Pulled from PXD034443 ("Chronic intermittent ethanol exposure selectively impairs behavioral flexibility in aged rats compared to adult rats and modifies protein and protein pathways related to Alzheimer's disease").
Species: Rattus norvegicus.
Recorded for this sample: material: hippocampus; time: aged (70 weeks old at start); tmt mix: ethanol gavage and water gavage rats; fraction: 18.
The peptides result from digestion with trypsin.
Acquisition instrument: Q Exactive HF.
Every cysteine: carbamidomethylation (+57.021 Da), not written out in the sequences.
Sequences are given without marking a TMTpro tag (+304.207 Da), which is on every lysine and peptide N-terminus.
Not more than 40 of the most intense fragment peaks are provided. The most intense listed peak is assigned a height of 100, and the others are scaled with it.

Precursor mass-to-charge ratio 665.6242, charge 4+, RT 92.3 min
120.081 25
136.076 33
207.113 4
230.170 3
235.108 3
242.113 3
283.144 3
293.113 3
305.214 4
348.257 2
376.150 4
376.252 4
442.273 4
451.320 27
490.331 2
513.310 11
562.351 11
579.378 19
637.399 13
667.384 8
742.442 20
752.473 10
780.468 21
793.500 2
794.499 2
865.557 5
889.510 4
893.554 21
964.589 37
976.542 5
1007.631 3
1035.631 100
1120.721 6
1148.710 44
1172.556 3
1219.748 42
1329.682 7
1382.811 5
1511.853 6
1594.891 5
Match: HAPGLIAALAYETASFYQK
Assignment confidence: secure
Molecular formula: C112[13C]14H193N25[15N]4O33; Calculated monoisotopic mass: 2658.4667 Da; Precursor mass error: +0.4 ppm; Cleavages seen: 16 of 18; Source protein: BRO1 domain-containing protein BROX (Brox, Q4V8K5); Position in protein: 204-222; Organism: Rattus norvegicus; Order not shown by the fragments: P3-G4, T13-A14
Ions assigned: 1035.631 = b8, 1148.710 = b9, 1219.748 = b10, 964.589 = b7, 136.076 = immonium Y, 451.320 = y1, 120.081 = immonium F, 893.554 = b6, 780.468 = b5, 742.442 = y3, 579.378 = y2, 513.310 = b2, 562.351 = y2-NH3, 752.473 = a5, 667.384 = b4, 1511.853 = b12, 1120.721 = a9, 865.557 = a6, 1594.891 = b13-H2O, 1382.811 = b11, 976.542 = y5, 889.510 = y4, 207.113 = int AY-CO, 442.273 = b1, 305.214 = cleaved tag, 1007.631 = a8, 293.113 = int YE, 235.108 = int AY